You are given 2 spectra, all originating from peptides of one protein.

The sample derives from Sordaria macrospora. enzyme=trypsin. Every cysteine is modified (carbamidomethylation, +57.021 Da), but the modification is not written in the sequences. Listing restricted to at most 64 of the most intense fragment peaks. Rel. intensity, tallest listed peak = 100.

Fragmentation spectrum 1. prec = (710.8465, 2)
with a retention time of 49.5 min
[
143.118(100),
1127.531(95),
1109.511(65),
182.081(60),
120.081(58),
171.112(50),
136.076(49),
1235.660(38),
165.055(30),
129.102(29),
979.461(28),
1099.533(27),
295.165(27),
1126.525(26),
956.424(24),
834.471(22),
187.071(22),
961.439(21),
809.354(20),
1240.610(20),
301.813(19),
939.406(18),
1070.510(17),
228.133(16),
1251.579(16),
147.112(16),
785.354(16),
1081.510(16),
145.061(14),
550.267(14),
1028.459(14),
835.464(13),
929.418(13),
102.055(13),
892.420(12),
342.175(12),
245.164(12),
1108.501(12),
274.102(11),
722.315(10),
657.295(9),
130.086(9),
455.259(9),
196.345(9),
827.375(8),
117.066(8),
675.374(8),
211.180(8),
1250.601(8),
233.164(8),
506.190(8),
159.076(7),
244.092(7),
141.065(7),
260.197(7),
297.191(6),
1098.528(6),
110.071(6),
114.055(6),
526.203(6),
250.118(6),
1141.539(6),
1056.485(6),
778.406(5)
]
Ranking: {"AVGNLQGHDSFIY": "99%"}
Matched peaks:
110.071  imm(H)
120.081  imm(F)
136.076  imm(Y)
143.118  a2
171.112  b2
182.081  y1
228.133  b3
295.165  y2
342.175  b4
455.259  b5
892.420  b9
961.439  b10-H2O
979.461  b10
1098.528  a11
1108.501  b11-H2O
1109.511  b11-NH3
1126.525  b11

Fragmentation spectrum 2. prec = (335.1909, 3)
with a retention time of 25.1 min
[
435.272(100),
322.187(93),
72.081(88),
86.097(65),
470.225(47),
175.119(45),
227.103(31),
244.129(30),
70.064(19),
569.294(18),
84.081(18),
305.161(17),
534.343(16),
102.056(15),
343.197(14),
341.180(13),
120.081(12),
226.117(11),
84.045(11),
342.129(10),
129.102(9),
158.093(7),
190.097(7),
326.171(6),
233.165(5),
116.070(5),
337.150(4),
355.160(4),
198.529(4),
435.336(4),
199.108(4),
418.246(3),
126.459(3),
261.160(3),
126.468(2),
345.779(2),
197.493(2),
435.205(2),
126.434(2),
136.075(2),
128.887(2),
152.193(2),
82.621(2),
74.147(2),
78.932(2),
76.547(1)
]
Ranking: {"KDPEVLFR": "99%"}
Matched peaks:
70.064  imm(P)
72.081  imm(V)
84.045  imm(E-H2O)
84.081  imm(K-NH3)
86.097  imm(L/I)
102.056  imm(E)
120.081  imm(F)
158.093  y1-NH3
175.119  y1
226.117  b2-H2O
227.103  b2-NH3
233.165  LF-CO internal
244.129  b2
261.160  LF internal
305.161  y2-NH3
322.187  y2
326.171  PEV internal
341.180  b3
342.129  DPE internal
418.246  y3-NH3
435.272  y3
470.225  b4
534.343  y4
569.294  b5

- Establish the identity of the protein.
  Uncharacterized protein (SMACR_01567, A0A8S9A1I9).

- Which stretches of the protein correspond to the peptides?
  AVGNLQGHDSFIY (238-250), KDPEVLFR (749-756).

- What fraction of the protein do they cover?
  The sequence coverage is 21 of 809 residues, equal to 3%.